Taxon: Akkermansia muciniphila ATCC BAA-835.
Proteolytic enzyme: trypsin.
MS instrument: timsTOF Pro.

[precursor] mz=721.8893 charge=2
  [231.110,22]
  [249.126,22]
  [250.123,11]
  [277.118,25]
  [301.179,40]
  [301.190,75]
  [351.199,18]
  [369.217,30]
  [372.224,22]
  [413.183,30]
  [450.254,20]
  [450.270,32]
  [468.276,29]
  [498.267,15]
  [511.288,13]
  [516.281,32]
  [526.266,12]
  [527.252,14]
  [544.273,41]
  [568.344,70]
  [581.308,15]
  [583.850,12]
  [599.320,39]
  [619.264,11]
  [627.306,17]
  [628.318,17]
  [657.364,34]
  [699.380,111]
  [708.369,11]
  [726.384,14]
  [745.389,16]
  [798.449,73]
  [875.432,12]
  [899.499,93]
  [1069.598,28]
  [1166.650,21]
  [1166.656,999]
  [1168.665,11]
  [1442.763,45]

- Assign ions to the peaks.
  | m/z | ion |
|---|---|
| 301.190 | y3 |
| 372.224 | y4 |
| 568.344 | y6 |
| 699.380 | y7 |
| 798.449 | y8 |
| 899.499 | y9 |
| 450.254 | y9++ |
| 1069.598 | y11 |
| 1166.656 | y12 |
| 657.364 | y13++ |
| 277.118 | b2 |
| 544.273 | b5 |
| 875.432 | b8 |
| 413.183 | b4-H2O |
| 526.266 | b5-H2O |
| 627.306 | b6-H2O |
| 726.384 | b7-H2O |
| 249.126 | a2 |
| 516.281 | a5 |
| 1442.763 | prec |
| 599.320 | int PGLTVM |

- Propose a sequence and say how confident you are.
  EFPGLTVMPVAPGK 99%

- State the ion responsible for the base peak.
  The ion y12 gives the peak at m/z 1166.656; it corresponds to the last 12 residues (PGLTVMPVAPGK), charge 1+.